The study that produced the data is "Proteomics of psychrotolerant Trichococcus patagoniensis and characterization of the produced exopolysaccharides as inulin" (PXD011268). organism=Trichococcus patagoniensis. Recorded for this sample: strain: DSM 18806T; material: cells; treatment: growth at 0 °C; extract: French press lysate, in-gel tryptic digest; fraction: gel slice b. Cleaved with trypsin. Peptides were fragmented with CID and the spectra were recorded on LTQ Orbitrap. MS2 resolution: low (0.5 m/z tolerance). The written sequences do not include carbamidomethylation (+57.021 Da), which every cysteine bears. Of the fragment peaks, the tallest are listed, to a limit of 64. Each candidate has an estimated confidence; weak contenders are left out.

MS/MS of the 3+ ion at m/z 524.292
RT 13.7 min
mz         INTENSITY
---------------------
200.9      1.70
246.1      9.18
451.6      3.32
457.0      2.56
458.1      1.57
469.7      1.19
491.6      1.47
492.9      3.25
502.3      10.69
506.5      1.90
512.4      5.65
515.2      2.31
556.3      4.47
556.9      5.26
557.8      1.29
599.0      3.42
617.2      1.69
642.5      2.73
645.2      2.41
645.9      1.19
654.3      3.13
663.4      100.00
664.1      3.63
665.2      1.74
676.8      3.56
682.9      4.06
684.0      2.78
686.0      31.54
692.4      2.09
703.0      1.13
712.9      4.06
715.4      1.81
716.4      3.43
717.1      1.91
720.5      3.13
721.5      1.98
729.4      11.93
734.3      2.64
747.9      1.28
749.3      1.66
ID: LSSSPDRIPTRDVK
Conf.: very strong
Formula: C66H115N21O23
Matched intensity: 65%
Cleavages seen: 7 of 13
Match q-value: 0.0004
Taxon: Trichococcus patagoniensis
Precursor neutral mass: 1569.854 Da
Residues the ladder does not order: P5-D6, R7-D12
Annotated peaks:
m/z 246.1: y2
m/z 492.9: y8^2
m/z 599.0: y10^2
m/z 642.5: y11^2
m/z 686.0: y12^2
m/z 729.4: y13^2
m/z 663.4: b12^2
m/z 712.9: b13^2